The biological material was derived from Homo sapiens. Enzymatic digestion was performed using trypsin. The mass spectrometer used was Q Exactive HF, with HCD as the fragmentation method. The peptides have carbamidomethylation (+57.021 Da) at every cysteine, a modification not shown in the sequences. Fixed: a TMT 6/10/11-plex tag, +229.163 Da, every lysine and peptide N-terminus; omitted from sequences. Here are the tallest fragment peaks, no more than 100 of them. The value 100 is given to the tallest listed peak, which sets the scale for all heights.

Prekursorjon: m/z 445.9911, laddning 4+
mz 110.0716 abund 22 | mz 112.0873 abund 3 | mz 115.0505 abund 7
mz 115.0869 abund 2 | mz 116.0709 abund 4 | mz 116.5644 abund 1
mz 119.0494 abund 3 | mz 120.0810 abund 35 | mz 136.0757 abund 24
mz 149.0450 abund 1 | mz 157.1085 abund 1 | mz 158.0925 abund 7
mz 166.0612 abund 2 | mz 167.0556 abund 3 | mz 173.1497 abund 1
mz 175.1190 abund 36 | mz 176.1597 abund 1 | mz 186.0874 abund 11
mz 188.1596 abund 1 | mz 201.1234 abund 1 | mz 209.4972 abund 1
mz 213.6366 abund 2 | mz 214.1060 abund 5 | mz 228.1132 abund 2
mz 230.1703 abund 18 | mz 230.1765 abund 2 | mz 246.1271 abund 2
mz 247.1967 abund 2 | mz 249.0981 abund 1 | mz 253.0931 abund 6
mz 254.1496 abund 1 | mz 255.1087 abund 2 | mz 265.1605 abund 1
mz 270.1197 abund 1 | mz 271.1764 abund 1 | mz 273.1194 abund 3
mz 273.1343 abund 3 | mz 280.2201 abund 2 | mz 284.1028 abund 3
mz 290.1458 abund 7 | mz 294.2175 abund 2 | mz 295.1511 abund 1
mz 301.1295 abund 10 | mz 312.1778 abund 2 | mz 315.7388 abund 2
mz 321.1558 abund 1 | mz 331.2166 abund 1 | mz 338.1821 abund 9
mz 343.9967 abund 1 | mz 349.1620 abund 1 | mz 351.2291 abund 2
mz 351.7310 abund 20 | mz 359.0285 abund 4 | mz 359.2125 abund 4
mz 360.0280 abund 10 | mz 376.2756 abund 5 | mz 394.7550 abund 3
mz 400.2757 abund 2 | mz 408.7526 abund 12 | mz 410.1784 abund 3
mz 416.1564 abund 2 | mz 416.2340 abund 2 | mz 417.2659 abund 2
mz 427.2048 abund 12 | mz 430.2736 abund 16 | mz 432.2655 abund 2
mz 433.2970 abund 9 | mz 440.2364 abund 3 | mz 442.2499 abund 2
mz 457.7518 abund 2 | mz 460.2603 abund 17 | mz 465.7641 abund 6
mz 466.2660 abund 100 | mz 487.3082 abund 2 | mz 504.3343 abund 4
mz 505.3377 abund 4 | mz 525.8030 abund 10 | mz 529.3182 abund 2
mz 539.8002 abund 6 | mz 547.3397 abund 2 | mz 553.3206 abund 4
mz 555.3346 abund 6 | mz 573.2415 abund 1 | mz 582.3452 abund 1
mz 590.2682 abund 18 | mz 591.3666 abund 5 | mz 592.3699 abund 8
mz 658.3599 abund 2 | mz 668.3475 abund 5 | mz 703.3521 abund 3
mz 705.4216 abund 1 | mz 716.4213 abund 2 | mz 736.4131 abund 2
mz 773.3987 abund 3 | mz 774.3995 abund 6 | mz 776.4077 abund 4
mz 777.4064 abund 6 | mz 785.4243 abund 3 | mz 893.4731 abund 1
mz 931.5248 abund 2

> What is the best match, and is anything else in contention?
KDNDFIYHDR [99%]

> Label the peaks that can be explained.
110.07 immonium H, 112.09 immonium R-NH3, 120.08 immonium F, 136.08 immonium Y, 157.11 y(1)-H2O, 158.09 y(1)-NH3, 175.12 y(1), 214.11 y(3)^2+, 230.17 cleaved tag, 253.09 internal-HD, 273.12 y(2)-NH3, 273.13 internal-YH-CO, 290.15 y(2), 294.22 b(1)^2+, 301.13 internal-YH, 351.73 b(2)^2+, 408.75 b(3)^2+, 410.18 y(3)-NH3, 416.16 internal-YHD, 427.20 y(3), 457.75 b(4)-NH3^2+, 466.27 b(4)^2+, 539.80 b(5)^2+, 573.24 y(4)-NH3, 590.27 y(4), 703.35 y(5), 931.52 b(4)

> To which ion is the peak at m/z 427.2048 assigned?
m/z 427.2048, ion y(3), the last 3 residues (HDR), charge 1+.

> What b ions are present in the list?
b1, b2, b3, b4 and b5.